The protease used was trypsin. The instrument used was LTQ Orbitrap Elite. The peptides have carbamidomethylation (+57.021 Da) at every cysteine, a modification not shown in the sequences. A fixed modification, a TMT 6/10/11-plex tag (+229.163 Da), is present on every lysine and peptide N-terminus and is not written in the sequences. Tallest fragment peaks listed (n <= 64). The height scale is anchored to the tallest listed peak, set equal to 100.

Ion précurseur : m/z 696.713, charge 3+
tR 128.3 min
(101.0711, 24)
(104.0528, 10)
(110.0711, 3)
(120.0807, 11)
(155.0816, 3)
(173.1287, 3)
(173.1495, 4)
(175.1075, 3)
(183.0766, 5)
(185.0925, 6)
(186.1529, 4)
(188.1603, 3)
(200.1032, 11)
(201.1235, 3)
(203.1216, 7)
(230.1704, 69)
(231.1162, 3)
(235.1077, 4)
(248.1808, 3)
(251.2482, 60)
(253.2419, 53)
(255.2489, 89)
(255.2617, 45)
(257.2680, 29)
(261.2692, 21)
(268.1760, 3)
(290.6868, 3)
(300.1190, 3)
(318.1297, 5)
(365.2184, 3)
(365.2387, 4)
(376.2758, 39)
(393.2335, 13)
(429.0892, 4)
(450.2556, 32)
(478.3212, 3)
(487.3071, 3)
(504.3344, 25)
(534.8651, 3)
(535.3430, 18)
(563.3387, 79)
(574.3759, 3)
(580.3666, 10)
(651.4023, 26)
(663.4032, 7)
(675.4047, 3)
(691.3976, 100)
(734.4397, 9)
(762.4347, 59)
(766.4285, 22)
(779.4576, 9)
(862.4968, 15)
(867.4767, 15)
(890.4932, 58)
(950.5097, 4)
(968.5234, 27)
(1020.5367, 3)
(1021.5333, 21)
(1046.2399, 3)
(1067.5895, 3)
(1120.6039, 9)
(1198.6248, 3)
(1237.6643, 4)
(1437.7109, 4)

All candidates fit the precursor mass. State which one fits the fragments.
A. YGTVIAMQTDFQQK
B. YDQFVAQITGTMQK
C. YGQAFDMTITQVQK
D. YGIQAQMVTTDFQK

D

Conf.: very high, 99%
Fragment ions:
ion	m/z
imm Q	101.0711
imm M	104.0528
imm F	120.0807
int VT-CO	173.1287
int QA	200.1032
int VT	201.1235
int MV-CO	203.1216
whole tag	230.1704
int MV	231.1162
int TTD-H2O	300.1190
int TTD	318.1297
a1+	365.2387
y1+	376.2758
b1+	393.2335
b2+	450.2556
y2-NH3+	487.3071
y2+	504.3344
a3+	535.3430
b3+	563.3387
y3+	651.4023
a4+	663.4032
b4+	691.3976
a5+	734.4397
b5+	762.4347
y4+	766.4285
a6+	862.4968
y5+	867.4767
b6+	890.4932
y6-H2O+	950.5097
y6+	968.5234
b7+	1021.5333
y7+	1067.5895
b8+	1120.6039
y8+	1198.6248
b11+	1437.7109